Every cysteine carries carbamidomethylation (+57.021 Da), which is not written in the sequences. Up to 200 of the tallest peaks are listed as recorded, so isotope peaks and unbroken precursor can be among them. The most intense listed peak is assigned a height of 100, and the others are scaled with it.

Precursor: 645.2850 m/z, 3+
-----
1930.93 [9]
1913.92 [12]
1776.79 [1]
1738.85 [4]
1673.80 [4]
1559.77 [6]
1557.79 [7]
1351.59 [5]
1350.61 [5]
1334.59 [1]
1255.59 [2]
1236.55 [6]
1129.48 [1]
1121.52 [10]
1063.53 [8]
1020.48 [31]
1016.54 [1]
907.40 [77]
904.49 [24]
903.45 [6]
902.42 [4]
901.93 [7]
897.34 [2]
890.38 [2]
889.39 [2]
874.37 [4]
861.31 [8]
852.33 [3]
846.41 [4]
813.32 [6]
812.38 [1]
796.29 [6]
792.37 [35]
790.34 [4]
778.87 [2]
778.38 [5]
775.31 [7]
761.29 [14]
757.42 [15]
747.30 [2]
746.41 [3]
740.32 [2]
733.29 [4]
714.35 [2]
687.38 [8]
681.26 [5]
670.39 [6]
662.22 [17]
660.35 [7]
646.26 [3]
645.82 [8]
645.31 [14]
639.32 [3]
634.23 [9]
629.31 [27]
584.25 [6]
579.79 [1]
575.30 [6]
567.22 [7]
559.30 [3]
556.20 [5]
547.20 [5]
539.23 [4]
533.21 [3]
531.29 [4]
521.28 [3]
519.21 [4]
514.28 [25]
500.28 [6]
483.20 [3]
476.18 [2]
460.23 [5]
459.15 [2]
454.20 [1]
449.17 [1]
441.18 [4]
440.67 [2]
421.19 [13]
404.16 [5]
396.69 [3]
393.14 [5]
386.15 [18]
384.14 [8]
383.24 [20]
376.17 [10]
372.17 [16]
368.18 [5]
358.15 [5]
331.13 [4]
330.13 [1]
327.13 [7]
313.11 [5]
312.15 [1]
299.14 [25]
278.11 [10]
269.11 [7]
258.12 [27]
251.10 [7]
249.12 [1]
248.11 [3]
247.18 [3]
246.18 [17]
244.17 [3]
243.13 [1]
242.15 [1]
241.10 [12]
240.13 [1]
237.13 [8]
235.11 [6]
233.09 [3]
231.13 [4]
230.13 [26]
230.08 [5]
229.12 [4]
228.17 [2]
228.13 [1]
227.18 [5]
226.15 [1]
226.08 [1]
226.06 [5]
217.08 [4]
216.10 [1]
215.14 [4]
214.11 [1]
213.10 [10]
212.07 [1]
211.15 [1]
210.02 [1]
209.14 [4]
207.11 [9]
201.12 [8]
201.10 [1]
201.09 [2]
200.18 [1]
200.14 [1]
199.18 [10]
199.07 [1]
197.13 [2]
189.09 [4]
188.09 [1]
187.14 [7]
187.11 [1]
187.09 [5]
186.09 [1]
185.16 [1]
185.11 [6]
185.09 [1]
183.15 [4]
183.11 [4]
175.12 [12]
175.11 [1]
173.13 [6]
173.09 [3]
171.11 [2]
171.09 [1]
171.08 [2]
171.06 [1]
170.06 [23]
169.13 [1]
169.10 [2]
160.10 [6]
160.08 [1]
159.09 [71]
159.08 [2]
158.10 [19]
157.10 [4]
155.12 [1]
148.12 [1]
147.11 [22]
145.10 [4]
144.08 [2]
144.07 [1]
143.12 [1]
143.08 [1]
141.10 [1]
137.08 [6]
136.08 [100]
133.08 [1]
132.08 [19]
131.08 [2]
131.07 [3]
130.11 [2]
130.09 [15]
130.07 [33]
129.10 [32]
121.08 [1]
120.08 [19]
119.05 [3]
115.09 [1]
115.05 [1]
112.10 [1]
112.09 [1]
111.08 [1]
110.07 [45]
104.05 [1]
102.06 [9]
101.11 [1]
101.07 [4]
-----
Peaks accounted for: y1 147.11; y2 246.18; y3 383.24; y4 514.28; y5 629.31; y6 792.37; y6^2 396.69; y7 907.40; y7^2 454.20; y8 1020.48; y9 1121.52; y10 1236.55; y11 1350.61; b2 258.12; b3 421.19; b4 584.25; b6 813.32; y1-18 129.10; y1-17 130.09; y2-18 228.17; y7-18 889.39; b5-17 681.26; b6-17 796.29; b7-17 897.34; a2 230.13; int TL-28 187.14; int DT-28 189.09; int TL-18 197.13; int DT-18 199.07; int LD-28 201.12; int AY-28 207.11; int HV-28 209.14; int TL 215.14; int DT 217.08; int LD 229.12; int ND 230.08; int AY 235.11; int HV 237.13; int MH 269.11; int YN 278.11; int YY-28 299.14; int NDT-18 313.11; int YY 327.13; int NDT 331.13; int MHV 368.18; int DMH 384.14; int YND 393.14; int YYN 441.18; int DMHV 483.20; int YDMH 547.20; int YYND 556.20; Imm-K 101.11; Imm-M 104.05; Imm-H 110.07; Imm-Y 136.08; Imm-W 159.09; Imm-H iso1 111.08; y1-18 iso1 130.11; Imm-Y iso1 137.08; y1 iso1 148.12; Imm-W iso1 160.10; a2 iso1 231.13; y2 iso1 247.18
Suggested sequence: WAYYNDTLDYDMHVK (0.99)
Modified residues: none
Calculated monoisotopic mass: 1932.8352 Da
Mass error: -1.1 ppm
Share of listed intensity explained: 56%
Bond coverage: 13 of 14

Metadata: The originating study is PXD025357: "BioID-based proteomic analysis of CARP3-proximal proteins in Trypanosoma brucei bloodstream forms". In terms of species, the sample is from Trypanosoma brucei. Experimental condition: material: cells; time: bloodstream form. Protein digestion was performed with trypsin. Mass spectrometer: Q Exactive. Fragments with a clear isotope pattern were recalculated as singly charged ions.